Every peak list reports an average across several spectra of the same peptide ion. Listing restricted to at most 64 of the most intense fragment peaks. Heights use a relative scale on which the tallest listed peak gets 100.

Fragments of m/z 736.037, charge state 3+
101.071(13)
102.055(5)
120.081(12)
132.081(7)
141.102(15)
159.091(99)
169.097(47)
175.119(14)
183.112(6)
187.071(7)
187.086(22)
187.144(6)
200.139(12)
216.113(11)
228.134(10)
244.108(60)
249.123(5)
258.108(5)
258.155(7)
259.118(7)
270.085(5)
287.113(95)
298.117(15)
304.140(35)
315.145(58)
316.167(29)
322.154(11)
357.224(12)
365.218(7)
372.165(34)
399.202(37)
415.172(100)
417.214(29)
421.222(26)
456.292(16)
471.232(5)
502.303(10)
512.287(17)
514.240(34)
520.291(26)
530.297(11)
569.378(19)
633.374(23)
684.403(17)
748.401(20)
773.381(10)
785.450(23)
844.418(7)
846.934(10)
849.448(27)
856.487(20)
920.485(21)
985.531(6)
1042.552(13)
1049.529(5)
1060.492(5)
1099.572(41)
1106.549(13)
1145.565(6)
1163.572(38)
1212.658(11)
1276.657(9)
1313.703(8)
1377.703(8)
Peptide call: [Carbamyl]-GWQVPAFTLGGEATDIVVM[Oxidation]R (99%)
Modified residues: carbamylation on the N-terminus and oxidation on M19
Formula: C98H152N26O30S
Calculated mass: 2205.0888 Da
Explained intensity: 80%
Cleavages seen: 16 of 19
Order not fixed by the main ion series: G1-W2, P5-F7
Peak annotations:
imm. Q	101.071
imm. E	102.055
imm. F	120.081
internal-PA-CO	141.102
imm. W	159.091
internal-PA	169.097
y1	175.119
internal-GE	187.071
internal-QV-CO	200.139
internal-QV	228.134
internal-FT	249.123
internal-GEA	258.108
y2-CH4SO	258.155
a2	259.118
b2	287.113
y2-H2O	304.140
internal-WQ	315.145
internal-PAF	316.167
y2	322.154
y3-CH4SO	357.224
b3	415.172
internal-PAFT	417.214
y3	421.222
y4-CH4SO	456.292
b4	514.240
y4	520.291
internal-PAFTL	530.297
y5-CH4SO	569.378
y5	633.374
y6-CH4SO	684.403
y6	748.401
y7-CH4SO	785.450
y16 2+	846.934
y7	849.448
y8-CH4SO	856.487
y8	920.485
y9-CH4SO	985.531
y10-CH4SO	1042.552
y9	1049.529
y11-CH4SO	1099.572
y10	1106.549
y11-H2O	1145.565
y11	1163.572
y12-CH4SO	1212.658
y12	1276.657
y13-CH4SO	1313.703
y13	1377.703

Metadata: Taxonomy: Escherichia coli. Tandem mass spectra were obtained by HCD.